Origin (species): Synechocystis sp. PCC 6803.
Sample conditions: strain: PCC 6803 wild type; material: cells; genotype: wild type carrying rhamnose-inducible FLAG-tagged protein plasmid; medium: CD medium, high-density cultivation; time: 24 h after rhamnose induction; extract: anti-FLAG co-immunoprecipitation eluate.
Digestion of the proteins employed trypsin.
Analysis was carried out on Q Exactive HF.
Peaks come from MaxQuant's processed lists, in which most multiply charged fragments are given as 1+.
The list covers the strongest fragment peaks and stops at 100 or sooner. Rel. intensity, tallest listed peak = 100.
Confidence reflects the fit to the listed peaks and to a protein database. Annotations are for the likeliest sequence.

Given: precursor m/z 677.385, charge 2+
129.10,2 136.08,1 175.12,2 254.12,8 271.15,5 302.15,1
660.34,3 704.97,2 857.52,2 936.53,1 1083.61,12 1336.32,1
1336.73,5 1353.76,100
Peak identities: parent 1353.76, y10 1083.61, b2-NH3 254.12, b2 271.15, y8 857.52, y1 175.12, b8 936.53, y3-NH3 302.15
Assignment: NRPEVVQIVSGR (90%)
Molecular formula: C57H100N20O18
Explained intensity: 90%
Backbone bonds with an ion: 4 of 11
Neutral mass: 1352.755 Da
Order not fixed by the main ion series: N1-R2, P3-E4, V5-I8, V9-G11